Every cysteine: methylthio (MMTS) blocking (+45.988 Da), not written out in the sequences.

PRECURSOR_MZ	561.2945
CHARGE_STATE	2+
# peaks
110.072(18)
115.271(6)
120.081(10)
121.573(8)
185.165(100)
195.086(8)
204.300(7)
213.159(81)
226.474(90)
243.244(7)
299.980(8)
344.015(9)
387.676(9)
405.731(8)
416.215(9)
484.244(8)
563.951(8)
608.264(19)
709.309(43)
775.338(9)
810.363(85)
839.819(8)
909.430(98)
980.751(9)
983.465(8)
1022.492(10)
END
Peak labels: 608.26 y5+ | 709.31 y6+ | 810.36 y7+ | 909.43 y8+ | 1022.49 y9+ | 213.16 b2+ | 185.17 a2+ | 416.22 internal VTTN
Sequence: VLVTTNVCAR
How sure: high
PTMs: only the fixed ones; Elemental formula: C46H84N14O14S2; Calculated mass: 1120.5733 Da; Error: +1.0 ppm; Share of listed intensity explained: 65%; Bond coverage: 5 of 9; Observed mass: 1120.574 Da

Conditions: The sample material stems from Homo sapiens. Sample conditions: strain: HEK293T; material: whole-cell lysate; extract: none (whole-cell digest); pool: Control-PEROXO and HA-PEROXO cells combined, high pH fractionated. The digestion used trypsin. Instrument for these spectra: Q Exactive HF-X.